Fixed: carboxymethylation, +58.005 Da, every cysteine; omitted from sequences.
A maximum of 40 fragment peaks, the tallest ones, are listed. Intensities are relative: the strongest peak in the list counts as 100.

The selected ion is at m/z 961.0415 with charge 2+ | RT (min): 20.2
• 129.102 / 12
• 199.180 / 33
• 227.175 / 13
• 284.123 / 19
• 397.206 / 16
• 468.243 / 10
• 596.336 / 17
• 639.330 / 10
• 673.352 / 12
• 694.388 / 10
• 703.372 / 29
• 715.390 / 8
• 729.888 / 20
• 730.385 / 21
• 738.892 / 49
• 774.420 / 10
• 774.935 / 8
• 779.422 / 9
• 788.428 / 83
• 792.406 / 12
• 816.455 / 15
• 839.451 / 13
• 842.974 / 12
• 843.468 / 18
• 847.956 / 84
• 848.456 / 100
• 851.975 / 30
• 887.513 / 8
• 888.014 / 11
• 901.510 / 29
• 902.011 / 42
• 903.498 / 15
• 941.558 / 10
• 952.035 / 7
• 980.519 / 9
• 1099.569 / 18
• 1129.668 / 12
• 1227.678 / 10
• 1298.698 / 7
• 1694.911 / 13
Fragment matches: a2 (199.18) | b2 (227.18) | int. PGE (284.12) | int. LPGE (397.21) | int. PGELA (468.24) | int. PGELAK (596.34) | y8 (792.41) | b16²⁺ (816.46) | b17-H2O²⁺ (842.97) | b17-NH3²⁺ (843.47) | y17²⁺ (847.96) | y17²⁺ 13C (848.46) | b17²⁺ (851.98) | b18²⁺ (901.51) | b18²⁺ 13C (902.01) | b9-H2O (941.56) | prec-H2O²⁺ (952.04) | y11 (1099.57) | b11 (1129.67) | y12 (1227.68) | y13 (1298.70) | y17 (1694.91)
First choice: LLPGELAKHAVSEGTKAVT, fairly confident, 90%
Mods: none | Elemental formula: C85H145N23O27 | Bond coverage: 8 of 18 | Termini: one end was not made by the enzyme

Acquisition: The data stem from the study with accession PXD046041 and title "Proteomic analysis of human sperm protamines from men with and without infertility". The analysed material came from Homo sapiens. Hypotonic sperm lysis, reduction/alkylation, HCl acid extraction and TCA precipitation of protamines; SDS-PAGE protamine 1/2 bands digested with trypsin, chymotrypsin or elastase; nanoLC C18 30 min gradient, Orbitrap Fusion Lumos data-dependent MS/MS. Sample conditions: material: sperm; extract: acid-extracted protamines, gel bands of protamine 1 and 2. The peptides come from proteins digested with chymotrypsin. Instrument: Orbitrap Fusion Lumos.